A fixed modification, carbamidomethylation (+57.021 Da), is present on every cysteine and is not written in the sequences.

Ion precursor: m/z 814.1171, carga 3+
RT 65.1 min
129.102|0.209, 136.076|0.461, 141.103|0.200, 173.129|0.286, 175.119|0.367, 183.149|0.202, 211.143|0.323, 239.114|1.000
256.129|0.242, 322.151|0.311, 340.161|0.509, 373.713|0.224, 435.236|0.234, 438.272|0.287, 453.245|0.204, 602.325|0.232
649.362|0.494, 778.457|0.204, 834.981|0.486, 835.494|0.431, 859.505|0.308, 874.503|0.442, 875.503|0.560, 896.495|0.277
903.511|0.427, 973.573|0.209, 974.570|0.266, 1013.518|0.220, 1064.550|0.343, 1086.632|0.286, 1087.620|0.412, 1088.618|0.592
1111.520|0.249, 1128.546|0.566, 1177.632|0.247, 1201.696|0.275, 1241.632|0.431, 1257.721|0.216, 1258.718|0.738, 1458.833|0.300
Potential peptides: {"THTLPVPLLNILN(deam)GGLHAGNM(ox)LK": "90%"}
Molecular formula: C109H182N30O31S
Precursor mass error: -0.5 ppm
Bond coverage: 10 of 22
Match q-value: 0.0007
Interpreted peaks: 1013.518: y(10); 1128.546: y(11); 1241.632: y(12); 239.114: b(2); 340.161: b(3); 453.245: b(4); 649.362: b(6); 373.713: b(7) 2+; 859.505: b(8); 1086.632: b(10); 129.102: y(1)-H2O; 1064.550: y(11)-CH4SO; 1111.520: y(11)-NH3; 1177.632: y(12)-CH4SO; 322.151: b(3)-H2O; 435.236: b(4)-H2O; 438.272: internal PLLN

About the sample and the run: Digestion: trypsin. Instrument: Orbitrap Exploris 480 (fragmentation by HCD).